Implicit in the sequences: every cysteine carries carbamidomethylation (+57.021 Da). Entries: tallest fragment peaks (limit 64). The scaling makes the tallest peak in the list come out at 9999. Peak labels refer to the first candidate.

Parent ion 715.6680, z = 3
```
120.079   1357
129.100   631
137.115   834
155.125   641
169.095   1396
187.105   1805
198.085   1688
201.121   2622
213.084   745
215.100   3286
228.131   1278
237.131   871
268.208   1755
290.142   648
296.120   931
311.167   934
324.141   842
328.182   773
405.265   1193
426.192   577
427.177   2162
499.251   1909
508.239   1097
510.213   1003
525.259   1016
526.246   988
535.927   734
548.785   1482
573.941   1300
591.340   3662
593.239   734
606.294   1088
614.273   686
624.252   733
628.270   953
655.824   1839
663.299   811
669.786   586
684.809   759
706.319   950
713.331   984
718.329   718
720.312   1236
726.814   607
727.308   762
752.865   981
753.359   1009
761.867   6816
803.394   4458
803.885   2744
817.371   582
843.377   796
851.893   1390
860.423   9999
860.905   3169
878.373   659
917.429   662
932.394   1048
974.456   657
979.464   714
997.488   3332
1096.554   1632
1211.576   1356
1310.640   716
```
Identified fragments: 155.125: y1, 268.208: y2, 405.265: y3, 591.340: y4, 860.423: y7, 997.488: y8, 499.251: y8²⁺, 1096.554: y9, 548.785: y9²⁺, 1211.576: y10, 606.294: y10²⁺, 1310.640: y11, 655.824: y11²⁺, 713.331: y12²⁺, 761.867: y13²⁺, 215.100: b2, 328.182: b3, 137.115: y1-H2O, 979.464: y8-H2O, 752.865: y13-H2O²⁺, 753.359: y13-NH3²⁺, 803.394: y14-H3PO4²⁺, 843.377: y14-H2O²⁺, 974.456: y17-H3PO4²⁺, 525.259: b5-H3PO4, 187.105: a2, 213.084: internal-PD, 228.131: internal-IN, 237.131: internal-VH, 324.141: internal-WH, 427.177: internal-PDVD, 526.246: internal-PDVDV, 663.299: internal-PDVDVH, 803.885: y14-H3PO4²⁺ M+1
Candidates, best first: {"VDINT(ph)PDVDVHGPDWHLK(+8)": "99%"}
Mods: phosphorylation on T5 and a heavy SILAC label on K18
Calculated monoisotopic mass: 2143.9819 Da
Precursor error: +0.1 ppm
Intensity explained: 68%
Bond coverage: 13 of 17
Observed mass: 2143.982 Da
Residues whose order the peaks leave open: V1-D2, N4-T5, G12-D14

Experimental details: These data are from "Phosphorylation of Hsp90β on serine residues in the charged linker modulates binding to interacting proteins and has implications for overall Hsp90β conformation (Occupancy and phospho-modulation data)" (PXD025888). Derived from Homo sapiens. Recorded on Orbitrap Fusion.